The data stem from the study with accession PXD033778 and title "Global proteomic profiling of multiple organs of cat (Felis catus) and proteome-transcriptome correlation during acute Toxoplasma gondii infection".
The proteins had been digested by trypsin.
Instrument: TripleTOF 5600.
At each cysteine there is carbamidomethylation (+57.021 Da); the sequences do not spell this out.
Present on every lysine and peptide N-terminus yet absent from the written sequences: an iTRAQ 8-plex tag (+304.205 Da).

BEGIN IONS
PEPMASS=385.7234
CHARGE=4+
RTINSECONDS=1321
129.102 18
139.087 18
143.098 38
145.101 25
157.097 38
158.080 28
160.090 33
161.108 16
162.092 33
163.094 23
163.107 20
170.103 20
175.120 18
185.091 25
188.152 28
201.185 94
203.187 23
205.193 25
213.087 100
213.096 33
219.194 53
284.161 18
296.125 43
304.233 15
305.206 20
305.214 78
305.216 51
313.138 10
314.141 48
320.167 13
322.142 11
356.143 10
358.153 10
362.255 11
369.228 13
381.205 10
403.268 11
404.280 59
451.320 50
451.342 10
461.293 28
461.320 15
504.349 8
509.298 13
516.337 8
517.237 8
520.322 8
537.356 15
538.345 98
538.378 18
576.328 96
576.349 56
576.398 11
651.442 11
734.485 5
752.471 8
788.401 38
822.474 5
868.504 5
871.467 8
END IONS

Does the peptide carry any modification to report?
No, there is none to report.

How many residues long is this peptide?
9 residues.

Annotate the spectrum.
y(1)+ +K 451.320, y(2)+ +S 538.345, y(3)+ +L 651.442, y(4)+ +T 752.471, b(1)+ +V 404.280, b(3)+ +GD 576.328, b(5)+ +PD 788.401, y(4)-H2O+ 734.485, cleaved tag 305.214

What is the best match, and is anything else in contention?
VGDPDTLSK
Chance of being right: 99%
Alternatives: none in contention

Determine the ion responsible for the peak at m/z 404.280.
Ion: b(1)+. m/z: 404.280. Corresponds to the first residue (V), charge 1+.

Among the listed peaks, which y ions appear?
y1, y2, y3 and y4.

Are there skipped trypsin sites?
It has none.